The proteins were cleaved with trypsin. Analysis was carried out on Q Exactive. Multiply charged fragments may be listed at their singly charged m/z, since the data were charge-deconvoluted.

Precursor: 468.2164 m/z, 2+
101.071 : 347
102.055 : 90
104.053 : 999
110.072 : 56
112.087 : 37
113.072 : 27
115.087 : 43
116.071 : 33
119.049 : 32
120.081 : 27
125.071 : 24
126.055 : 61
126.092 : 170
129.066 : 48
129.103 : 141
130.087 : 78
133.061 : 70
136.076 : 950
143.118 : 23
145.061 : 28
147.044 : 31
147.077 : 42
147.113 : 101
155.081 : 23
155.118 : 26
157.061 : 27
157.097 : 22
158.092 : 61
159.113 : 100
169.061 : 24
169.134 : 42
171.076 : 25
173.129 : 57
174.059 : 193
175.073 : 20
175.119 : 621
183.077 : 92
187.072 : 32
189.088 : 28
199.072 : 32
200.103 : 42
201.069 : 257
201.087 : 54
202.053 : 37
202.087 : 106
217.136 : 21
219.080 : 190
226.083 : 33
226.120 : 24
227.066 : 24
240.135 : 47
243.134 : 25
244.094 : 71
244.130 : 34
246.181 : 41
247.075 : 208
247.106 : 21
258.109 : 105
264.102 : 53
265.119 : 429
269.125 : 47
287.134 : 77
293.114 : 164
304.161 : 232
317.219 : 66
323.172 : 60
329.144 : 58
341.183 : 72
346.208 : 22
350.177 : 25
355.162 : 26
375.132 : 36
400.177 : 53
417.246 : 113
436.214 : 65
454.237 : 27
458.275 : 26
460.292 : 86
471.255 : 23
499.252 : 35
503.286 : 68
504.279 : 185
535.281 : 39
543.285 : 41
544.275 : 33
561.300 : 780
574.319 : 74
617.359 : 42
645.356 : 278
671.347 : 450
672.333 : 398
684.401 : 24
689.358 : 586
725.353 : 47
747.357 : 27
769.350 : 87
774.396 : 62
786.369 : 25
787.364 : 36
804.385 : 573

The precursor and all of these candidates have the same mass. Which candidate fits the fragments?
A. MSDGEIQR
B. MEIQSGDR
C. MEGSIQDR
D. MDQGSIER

D
Matching the b and y ions to the spectrum gives 3 for A, 2 for B, 2 for C and 9 for D.

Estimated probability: 99%
Assigned peaks: y1 at 175.119, y2 at 304.161, y3 at 417.246, y4 at 504.279, y5 at 561.300, y6 at 689.358, y7 at 804.385, b2 at 247.075, b3 at 375.132, y1-NH3 at 158.092, y2-NH3 at 287.134, y4-NH3++ at 244.130, y5-H2O at 543.285, y5-NH3 at 544.275, y6-H2O at 671.347, y6-NH3 at 672.333, y7-H2O at 786.369, y7-NH3 at 787.364, a2 at 219.080, internal GS at 145.061, internal IE at 243.134, internal DQ at 244.094, Imm-Q at 101.071, Imm-E at 102.055, Imm-M at 104.053, Imm-R-NH3 at 112.087